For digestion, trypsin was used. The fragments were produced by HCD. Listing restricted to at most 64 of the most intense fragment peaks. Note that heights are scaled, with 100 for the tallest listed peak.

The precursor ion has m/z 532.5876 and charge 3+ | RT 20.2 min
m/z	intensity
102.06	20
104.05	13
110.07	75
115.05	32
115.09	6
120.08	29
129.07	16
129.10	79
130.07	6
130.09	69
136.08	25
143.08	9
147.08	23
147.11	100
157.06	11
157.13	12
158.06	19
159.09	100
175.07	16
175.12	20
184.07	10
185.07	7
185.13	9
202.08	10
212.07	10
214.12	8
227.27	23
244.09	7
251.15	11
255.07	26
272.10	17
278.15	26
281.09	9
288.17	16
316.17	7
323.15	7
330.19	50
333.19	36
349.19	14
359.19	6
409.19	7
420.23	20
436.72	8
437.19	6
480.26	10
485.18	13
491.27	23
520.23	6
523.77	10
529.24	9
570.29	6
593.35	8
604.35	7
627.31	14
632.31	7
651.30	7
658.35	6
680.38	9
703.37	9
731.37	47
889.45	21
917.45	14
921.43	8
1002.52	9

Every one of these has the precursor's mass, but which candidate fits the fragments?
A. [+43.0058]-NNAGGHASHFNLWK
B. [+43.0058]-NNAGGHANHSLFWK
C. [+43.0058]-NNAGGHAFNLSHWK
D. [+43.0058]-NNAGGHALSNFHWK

Answer: B

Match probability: 85%
Fragment assignments: 110.07 immonium H, 115.05 int(GG), 120.08 immonium F, 129.07 int(AG), 129.10 y1-H2O, 130.09 y1-NH3, 147.11 y1, 158.06 b1, 159.09 immonium W, 255.07 b2-NH3, 272.10 b2, 316.17 y2-NH3, 323.15 int(HAN), 333.19 y2, 480.26 y3, 570.29 y9++, 593.35 y4, 627.31 y11++, 680.38 y5, 1002.52 y8